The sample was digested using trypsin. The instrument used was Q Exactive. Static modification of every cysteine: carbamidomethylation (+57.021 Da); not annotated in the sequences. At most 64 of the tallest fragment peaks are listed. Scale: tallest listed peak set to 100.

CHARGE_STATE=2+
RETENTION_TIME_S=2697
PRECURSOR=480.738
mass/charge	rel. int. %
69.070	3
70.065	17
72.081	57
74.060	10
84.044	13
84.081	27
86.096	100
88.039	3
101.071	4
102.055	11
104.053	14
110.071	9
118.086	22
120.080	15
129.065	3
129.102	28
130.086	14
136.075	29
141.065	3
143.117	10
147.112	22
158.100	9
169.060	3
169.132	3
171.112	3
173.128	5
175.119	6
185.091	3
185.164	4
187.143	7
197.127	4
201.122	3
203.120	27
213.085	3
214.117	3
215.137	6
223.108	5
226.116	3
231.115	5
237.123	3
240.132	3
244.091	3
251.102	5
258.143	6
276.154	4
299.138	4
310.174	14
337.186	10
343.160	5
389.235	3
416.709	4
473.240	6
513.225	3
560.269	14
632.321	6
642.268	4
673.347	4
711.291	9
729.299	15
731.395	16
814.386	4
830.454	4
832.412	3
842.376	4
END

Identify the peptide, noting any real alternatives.
EGTLSYYK - 0.99

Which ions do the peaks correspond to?
imm(L/I) at 86.096; imm(Y) at 136.075; y(1)-18 at 129.102; imm(K-17) at 84.081; y(1) at 147.112; y(2) at 310.174; y(4) at 560.269; y(1)-17 at 130.086; imm(E-18) at 84.044; a(1) at 102.055; imm(T) at 74.060; y(5)^2 at 337.186; y(3) at 473.240; y(7)-17 at 814.386; y(5) at 673.347; b(2)-18 at 169.060

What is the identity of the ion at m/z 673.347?
The peak at m/z 673.347 is y(5): the last 5 residues (LSYYK), charge 1+.

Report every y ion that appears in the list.
y1, y2, y3, y4 and y5.

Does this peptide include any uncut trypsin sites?
None.

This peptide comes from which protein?
COL4A3BP (MEDL_54566, A0A8S3UES1), residues 58 to 65; number of other genes with the same peptide: 1.